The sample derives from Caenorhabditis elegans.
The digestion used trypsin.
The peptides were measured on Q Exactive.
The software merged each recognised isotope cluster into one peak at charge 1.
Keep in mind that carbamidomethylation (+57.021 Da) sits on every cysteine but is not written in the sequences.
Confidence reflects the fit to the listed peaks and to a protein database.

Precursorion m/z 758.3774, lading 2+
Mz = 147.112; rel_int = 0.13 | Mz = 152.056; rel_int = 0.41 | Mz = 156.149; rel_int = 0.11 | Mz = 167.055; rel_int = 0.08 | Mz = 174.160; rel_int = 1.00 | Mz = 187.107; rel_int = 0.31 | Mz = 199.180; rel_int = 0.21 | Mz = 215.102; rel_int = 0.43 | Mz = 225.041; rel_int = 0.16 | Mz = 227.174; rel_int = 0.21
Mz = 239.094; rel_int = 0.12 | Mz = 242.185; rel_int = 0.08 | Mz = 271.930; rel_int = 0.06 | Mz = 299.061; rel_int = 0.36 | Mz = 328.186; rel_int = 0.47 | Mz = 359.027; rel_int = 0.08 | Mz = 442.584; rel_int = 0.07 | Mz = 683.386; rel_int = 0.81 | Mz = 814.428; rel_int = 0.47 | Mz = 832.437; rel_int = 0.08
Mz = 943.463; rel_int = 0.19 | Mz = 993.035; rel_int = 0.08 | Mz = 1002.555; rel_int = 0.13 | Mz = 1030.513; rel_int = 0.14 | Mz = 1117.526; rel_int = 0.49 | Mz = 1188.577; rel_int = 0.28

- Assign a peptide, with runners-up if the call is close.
  DVLASSEMPLSGPGR
How sure: very high

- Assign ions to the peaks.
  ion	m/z
a2	187.107
b2	215.102
b3	328.186
y7	683.386
y8	814.428
y9	943.463
y10	1030.513
y11	1117.526
y12	1188.577

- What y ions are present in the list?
  y7, y8, y9, y10, y11 and y12.

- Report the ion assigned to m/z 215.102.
  Ion b2 is the peak at m/z 215.102: the first 2 residues (DV), charge 1+.

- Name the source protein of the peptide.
  Ryanodine receptor (unc-68, A0A2C9C3E8), residues 1481 to 1495 (other genes whose proteins hold it: 1).

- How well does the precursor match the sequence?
  Theoretical m/z = 758.3772, thus error = +0.2 ppm.